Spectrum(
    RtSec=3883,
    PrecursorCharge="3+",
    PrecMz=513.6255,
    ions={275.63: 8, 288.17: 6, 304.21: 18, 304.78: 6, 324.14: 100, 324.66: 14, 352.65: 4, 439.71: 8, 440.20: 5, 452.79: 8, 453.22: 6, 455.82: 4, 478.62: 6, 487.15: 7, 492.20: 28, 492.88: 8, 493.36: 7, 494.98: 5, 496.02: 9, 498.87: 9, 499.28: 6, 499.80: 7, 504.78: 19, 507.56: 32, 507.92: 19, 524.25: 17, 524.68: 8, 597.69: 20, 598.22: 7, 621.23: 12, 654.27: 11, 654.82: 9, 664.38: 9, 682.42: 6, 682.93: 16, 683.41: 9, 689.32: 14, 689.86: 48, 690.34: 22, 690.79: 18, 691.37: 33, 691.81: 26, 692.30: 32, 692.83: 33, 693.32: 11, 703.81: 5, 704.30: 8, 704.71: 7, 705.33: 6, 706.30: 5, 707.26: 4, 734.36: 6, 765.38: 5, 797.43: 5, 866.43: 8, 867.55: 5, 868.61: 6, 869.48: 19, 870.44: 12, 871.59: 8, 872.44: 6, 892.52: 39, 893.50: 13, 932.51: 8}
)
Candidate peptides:
1. [+304.2071]-RADGTLEFLGR: 0.99
Monoisotopic mass: 1537.8537 Da | Error: +0.6 ppm | Share of listed intensity explained: 34% | Backbone bonds with an ion: 8 of 10 | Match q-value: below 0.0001 | Protein match: Siderophore biosynthesis non-ribosomal peptide synthetase modules (KY5_3423, A0A291Q9R1) | Location: 858-868 | Organism: Streptomyces formicae | Precursor neutral mass: 1537.855 Da
Peak assignments: 324.14: b3^2 | 492.20: y4 | 507.56: parent-H2O^3 | 524.25: b7^2 | 597.69: b8^2 | 621.23: y5 | 654.27: b9^2 | 682.93: b10^2 | 704.30: b4 | 734.36: y6 | 892.52: y8 | 893.50: y8 M+1

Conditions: This sample is of Streptomyces formicae origin. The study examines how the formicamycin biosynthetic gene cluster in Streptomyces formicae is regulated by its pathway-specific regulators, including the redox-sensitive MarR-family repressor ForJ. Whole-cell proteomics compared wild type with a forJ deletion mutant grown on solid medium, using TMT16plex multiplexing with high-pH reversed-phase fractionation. The sample: material: whole-cell biomass; medium: SFM agar; time: 5 days growth. Proteins were subjected to digestion with trypsin. Fragmentation was carried out by CID, with Orbitrap Eclipse as the instrument. Expect fragment mass errors of up to 0.5 m/z.